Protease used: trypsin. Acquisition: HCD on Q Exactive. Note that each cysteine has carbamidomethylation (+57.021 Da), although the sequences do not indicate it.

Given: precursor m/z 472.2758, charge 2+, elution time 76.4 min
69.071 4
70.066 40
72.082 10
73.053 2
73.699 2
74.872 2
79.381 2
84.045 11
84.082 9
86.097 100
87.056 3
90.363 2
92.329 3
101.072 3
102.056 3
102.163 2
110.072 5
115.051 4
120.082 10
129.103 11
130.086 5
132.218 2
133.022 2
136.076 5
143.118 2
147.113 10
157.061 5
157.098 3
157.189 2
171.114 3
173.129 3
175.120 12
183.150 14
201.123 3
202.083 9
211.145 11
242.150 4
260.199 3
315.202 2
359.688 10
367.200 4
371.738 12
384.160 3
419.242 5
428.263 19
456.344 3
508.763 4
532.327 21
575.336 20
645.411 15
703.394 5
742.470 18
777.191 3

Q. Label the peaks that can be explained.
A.
70.066: immonium P
86.097: immonium L/I
87.056: immonium N
175.120: y1
183.150: internal PL-CO
202.083: b2
211.145: internal PL
371.738: y6²⁺
419.242: y3
532.327: y4
645.411: y5
742.470: y6

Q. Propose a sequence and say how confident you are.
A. SNPLILMR [98%]